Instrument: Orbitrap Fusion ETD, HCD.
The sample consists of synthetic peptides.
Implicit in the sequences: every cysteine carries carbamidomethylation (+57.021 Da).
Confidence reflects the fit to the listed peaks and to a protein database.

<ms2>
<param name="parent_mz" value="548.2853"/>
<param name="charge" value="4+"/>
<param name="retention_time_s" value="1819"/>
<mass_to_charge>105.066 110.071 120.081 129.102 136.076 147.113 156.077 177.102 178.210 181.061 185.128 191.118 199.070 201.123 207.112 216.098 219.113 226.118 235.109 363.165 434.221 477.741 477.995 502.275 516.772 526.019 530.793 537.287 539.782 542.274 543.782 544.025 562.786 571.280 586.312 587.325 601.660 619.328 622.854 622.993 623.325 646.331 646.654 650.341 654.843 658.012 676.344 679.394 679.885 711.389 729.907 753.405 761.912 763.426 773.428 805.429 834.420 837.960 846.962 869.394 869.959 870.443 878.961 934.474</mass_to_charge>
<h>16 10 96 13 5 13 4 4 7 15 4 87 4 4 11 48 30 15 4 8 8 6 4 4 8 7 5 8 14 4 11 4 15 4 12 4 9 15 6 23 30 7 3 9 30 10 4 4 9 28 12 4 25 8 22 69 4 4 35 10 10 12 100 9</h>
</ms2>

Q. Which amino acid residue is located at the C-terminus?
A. Residue: lysine (K).

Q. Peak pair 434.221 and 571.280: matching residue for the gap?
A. It works out to 137.059, which fits histidine (H) (residue mass 137.059).

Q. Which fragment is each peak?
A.
H immonium: 110.071
F immonium: 120.081
y_1-H2O+: 129.102
y_1+: 147.113
int. LA: 185.128
a_2+: 191.118
int. FS-CO: 207.112
int. SQ: 216.098
b_2+: 219.113
int. FS: 235.109
int. FSQ: 363.165
y_4+: 434.221
y_9-CH4SO++: 530.793
y_14+++: 537.287
prec-H2O++++: 543.782
prec-NH3++++: 544.025
y_9++: 562.786
y_5+: 571.280
b_15+++: 586.312
y_10-CH4SO++: 587.325
y_10++: 619.328
y_11-CH4SO++: 622.854
y_11-NH3++: 646.331
y_11++: 654.843
y_17+++: 658.012
y_12-CH4SO++: 679.394
y_12++: 711.389
y_13-CH4SO++: 729.907
y_13-NH3++: 753.405
y_13++: 761.912
y_14-CH4SO++: 773.428
y_14++: 805.429
b_15-NH3++: 870.443
b_15++: 878.961
y_16-NH3++: 934.474

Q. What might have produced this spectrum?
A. AFSQFSTLALHM(ox)RIHTGEK
Probability correct: 99%

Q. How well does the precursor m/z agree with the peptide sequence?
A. We calculate m/z 548.2836, so the error is +3.2 ppm.

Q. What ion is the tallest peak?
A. m/z 878.961: b_15++, the first 15 residues (AFSQFSTLALHMRIH), charge 2+.

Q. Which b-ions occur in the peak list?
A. b2 and b15.

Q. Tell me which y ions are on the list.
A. y1, y4, y5, y9, y10, y11, y12, y13, y14 and y17.